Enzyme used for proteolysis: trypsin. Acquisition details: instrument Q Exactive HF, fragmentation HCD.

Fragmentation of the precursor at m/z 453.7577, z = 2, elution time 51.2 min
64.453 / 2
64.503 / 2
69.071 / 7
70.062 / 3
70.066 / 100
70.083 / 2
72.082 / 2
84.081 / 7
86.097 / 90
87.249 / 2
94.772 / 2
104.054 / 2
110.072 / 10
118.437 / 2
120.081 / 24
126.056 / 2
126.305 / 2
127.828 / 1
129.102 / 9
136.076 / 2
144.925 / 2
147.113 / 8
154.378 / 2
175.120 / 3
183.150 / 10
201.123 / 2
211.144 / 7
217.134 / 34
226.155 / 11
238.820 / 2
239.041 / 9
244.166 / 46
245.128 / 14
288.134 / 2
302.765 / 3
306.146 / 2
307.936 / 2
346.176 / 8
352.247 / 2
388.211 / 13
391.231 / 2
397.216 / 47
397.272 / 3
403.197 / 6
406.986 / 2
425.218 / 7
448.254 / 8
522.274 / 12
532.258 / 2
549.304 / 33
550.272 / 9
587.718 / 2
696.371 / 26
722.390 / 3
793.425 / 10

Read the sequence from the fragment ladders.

Taking the precursor at m/z 453.7577 with its charge of 2+, we get a neutral mass of 905.501 Da.

y-ion ladder, read starting at the C-terminus, from H2O plus a proton (19.018):
y1 147.113: +128.095 = K
y2 244.166: +97.053 = P
y3 391.231: +147.065 = F
y4 448.254: +57.023 = G
y5 549.304: +101.050 = T
y6 696.371: +147.067 = F
y7 793.425: +97.054 = P
Mass difference, last y ion to MH+: 113.08 = L/I

The spectrum is assigned to IPFTGFPK, calculated mass 905.501 Da. The ladders do not distinguish L from I.

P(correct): 99%
Identified fragments:
Imm-P 70.07
Imm-L/I 86.10
y7^2+ 397.22
y2 244.17
internal-PF-CO 217.13
y5 549.30
y6 696.37
Imm-F 120.08
internal-PF 245.13
y7-H2O^2+ 388.21
y2-H2O 226.16
a2 183.15
y7 793.43
y1-H2O 129.10
y4 448.25
y1 147.11
internal-PFT 346.18
Imm-K-NH3 84.08
b2 211.14
internal-PFTG 403.20
internal-FTG 306.15
internal-FTG-H2O 288.13
y3 391.23